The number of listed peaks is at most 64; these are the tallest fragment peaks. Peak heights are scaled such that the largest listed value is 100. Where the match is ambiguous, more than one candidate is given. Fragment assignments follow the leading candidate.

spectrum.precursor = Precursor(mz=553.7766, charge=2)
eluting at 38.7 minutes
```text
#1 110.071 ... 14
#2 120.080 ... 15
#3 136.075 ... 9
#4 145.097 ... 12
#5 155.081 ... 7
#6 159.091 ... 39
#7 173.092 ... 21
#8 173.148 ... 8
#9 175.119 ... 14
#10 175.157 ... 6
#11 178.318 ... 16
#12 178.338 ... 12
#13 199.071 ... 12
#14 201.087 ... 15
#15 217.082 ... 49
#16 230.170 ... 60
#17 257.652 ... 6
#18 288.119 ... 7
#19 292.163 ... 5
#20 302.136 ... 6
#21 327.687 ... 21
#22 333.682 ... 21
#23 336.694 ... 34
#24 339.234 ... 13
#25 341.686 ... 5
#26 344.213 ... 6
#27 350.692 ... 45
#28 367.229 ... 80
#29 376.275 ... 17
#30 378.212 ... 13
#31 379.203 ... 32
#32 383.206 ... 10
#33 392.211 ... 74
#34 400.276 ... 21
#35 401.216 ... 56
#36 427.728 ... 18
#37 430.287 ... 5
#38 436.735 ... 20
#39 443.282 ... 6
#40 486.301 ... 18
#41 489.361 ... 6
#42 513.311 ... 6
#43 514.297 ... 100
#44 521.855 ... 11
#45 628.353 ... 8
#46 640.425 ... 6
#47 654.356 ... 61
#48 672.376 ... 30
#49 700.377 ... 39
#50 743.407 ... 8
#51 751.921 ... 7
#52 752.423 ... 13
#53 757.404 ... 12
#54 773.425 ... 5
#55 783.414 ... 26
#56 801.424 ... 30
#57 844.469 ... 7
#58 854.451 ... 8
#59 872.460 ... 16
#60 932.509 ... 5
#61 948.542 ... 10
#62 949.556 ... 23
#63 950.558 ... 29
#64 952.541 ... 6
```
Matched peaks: 110.071 (imm(H)), 120.080 (imm(F)), 145.097 (int TA-CO), 155.081 (int TA-H2O), 159.091 (imm(W)), 173.092 (int TA), 201.087 (int AE), 217.082 (y2-H2O), 230.170 (cleaved tag), 288.119 (y3-H2O), 302.136 (int TAE), 339.234 (a1), 367.229 (b1), 392.211 (b4-H2O++), 401.216 (b4++), 427.728 (b5-H2O++), 436.735 (b5++), 486.301 (a2), 514.297 (b2), 672.376 (a3), 700.377 (b3), 773.425 (a4), 783.414 (b4-H2O), 801.424 (b4), 844.469 (a5), 854.451 (b5-H2O), 872.460 (b5)
Best match: [+229.1629]-HFWTAES
Confidence in the match: more likely than not, 80%
Other candidates: none found

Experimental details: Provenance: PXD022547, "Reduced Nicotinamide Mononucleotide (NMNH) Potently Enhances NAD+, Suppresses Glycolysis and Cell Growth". The specimen is from Homo sapiens. Sample conditions: material: cultured cells. Proteins were subjected to digestion with trypsin. Instrument used: Orbitrap Fusion Lumos. Fragmentation used: HCD.